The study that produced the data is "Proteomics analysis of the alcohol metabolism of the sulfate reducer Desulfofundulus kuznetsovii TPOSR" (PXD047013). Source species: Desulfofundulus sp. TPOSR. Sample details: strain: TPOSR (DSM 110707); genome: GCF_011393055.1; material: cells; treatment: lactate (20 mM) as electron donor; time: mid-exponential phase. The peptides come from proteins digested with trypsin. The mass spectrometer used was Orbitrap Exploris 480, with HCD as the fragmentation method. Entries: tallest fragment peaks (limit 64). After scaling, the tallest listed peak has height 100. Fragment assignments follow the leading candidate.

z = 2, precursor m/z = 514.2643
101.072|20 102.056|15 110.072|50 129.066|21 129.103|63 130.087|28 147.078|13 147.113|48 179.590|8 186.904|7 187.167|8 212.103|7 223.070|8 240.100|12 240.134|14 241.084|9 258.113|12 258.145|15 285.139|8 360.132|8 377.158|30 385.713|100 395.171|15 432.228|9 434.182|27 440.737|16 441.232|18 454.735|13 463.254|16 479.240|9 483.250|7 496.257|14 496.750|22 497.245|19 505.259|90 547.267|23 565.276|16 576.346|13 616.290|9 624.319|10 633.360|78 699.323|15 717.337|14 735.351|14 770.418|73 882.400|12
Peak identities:
147.11,y1 +K
463.25,y4 +STQ
576.35,y5 +L
633.36,y6 +G
770.42,y7 +H
385.71,y7^2
258.11,b2 +EQ
395.17,b3 +H
565.28,b5 +GL
129.10,y1-18
130.09,y1-17
258.15,y2-17
440.74,y8-18^2
441.23,y8-17^2
240.10,b2-18
241.08,b2-17
377.16,b3-18
434.18,b4-18
547.27,b5-18
735.35,b7-18
102.06,a1
505.26,precursor-18^2
101.07,immonium Q
110.07,immonium H
Match: EQHGLSTQK
Certainty: 0.99
Monoisotopic mass: 1026.5094 Da; Precursor mass error: +4.5 ppm; Cleavages seen: 5 of 8; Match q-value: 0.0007; From protein: Helix-turn-helix (SAMN02745219_03016, A0A1M6L057); Protein positions: 16-24